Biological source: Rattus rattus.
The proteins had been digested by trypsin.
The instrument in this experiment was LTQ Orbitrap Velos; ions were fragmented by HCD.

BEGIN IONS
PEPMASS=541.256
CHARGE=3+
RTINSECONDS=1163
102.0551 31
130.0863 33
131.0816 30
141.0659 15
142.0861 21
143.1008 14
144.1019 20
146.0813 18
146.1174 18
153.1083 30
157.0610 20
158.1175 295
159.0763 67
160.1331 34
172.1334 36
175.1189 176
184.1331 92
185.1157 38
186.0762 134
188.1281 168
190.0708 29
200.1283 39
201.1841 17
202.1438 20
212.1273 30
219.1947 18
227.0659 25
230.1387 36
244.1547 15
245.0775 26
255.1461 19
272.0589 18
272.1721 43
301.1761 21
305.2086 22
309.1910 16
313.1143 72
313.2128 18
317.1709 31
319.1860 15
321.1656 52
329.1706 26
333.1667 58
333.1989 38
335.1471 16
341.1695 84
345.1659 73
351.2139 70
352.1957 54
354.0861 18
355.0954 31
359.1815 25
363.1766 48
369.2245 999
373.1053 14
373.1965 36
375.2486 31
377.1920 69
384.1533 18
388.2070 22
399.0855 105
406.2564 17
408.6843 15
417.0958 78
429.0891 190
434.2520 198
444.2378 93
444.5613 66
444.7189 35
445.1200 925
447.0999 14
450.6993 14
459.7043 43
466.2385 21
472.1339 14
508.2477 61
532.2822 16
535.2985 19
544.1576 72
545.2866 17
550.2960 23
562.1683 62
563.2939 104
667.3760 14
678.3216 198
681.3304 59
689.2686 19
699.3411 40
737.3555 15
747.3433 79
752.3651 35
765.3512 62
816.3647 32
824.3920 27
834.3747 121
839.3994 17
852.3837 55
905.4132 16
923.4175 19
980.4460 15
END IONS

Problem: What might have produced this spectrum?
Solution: (+304.21)-EEDSSAGTGDPPR (confidence 0.99)

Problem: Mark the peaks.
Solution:
Imm-E: 102.06
y1+: 175.12
y3++: 185.12
y2-NH3+: 255.15
y2+: 272.17
cleaved tag: 305.21
y7-H2O++: 341.17
y3-H2O+: 351.21
y3-NH3+: 352.20
y3+: 369.22
a1+: 406.26
b1+: 434.25
y4-H2O+: 466.24
a2+: 535.30
b2-H2O+: 545.29
b2+: 563.29
b3+: 678.32
y7-H2O+: 681.33
y7+: 699.34
a4+: 737.36
b4-H2O+: 747.34
y8-H2O+: 752.37
b4+: 765.35
a5+: 824.39
b5-H2O+: 834.37
y9-H2O+: 839.40
b5+: 852.38
b6-H2O+: 905.41
b6+: 923.42
b7+: 980.45

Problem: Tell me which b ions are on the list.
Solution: b1, b2, b3, b4, b5, b6 and b7.